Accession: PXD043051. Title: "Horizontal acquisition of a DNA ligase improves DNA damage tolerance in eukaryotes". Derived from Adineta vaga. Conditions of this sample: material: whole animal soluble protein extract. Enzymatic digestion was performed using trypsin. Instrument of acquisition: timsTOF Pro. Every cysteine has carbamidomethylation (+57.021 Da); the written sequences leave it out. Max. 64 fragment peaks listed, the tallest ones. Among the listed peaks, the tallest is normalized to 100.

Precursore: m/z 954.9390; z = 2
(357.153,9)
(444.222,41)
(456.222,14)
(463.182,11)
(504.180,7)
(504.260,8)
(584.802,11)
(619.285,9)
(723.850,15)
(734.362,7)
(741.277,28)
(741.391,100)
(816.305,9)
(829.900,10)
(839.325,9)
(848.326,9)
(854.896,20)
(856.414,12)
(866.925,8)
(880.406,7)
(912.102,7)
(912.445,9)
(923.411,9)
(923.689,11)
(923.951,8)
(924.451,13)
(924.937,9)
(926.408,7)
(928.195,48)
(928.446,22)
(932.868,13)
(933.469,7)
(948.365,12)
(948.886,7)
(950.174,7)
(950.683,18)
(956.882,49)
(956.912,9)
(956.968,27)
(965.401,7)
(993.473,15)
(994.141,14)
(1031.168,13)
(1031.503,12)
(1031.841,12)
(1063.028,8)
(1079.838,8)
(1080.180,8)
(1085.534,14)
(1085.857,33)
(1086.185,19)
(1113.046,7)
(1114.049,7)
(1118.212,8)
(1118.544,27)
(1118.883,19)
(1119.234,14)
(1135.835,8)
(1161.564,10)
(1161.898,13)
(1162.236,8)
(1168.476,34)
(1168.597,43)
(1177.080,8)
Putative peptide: AEFDYDPSKDPSIPGDR - 0.90
Formula: C83H121N21O31; Calculated monoisotopic mass: 1907.8537 Da; Mass error: +5.1 ppm; Intensity explained: 31%; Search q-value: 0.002; Neutral mass: 1907.863 Da; Order taken from the database: A1-E2, F3-D4, Y5-D6, P7-K9, P11-I13, P14-R17
Peak labels: y4 at 444.222, y7 at 741.391, y8 at 856.414, y11 at 1168.597, y11²⁺ at 584.802, y13²⁺ at 723.850, y15²⁺ at 854.896, b4 at 463.182, b6 at 741.277, b10 at 1168.476